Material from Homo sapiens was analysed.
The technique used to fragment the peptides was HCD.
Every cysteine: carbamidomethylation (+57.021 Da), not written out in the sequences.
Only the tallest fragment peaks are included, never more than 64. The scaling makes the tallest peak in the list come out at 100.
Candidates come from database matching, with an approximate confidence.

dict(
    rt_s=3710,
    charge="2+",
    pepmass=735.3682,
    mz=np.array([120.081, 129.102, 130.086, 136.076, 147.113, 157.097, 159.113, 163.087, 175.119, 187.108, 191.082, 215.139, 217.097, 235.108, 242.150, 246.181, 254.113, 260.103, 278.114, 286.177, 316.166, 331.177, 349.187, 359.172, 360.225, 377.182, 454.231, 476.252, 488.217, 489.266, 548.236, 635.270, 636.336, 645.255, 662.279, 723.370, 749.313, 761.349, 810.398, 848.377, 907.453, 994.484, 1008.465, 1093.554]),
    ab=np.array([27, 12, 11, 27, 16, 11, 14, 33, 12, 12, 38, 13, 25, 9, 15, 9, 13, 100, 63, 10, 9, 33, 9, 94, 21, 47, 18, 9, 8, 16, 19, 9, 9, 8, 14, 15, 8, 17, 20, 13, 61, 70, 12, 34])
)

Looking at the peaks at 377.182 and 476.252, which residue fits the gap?
For a gap of 99.070, the match is valine (V), with residue mass 99.068.

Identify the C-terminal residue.
K = lysine.

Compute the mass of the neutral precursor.
The expression (m/z − 1.00728) × 2 evaluates to 1468.722 Da.

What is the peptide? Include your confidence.
[Carbamyl]-FSVVSPSSFENVK
Est. probability: 0.99

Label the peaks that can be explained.
147.11 y1
246.18 y2
360.23 y3
489.27 y4
636.34 y5
723.37 y6
810.40 y7
907.45 y8
454.23 y8²⁺
994.48 y9
1093.55 y10
191.08 b1
278.11 b2
377.18 b3
476.25 b4
129.10 y1-H2O
130.09 y1-NH3
260.10 b2-H2O
359.17 b3-H2O
163.09 a1
349.19 a3
159.11 int(SV-CO)
187.11 int(SV)
217.10 int(SF-H2O)
235.11 int(SF)
286.18 int(SVV)
548.24 int(PSSFE)
662.28 int(PSSFEN)
120.08 immonium F

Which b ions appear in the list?
b1, b2, b3 and b4.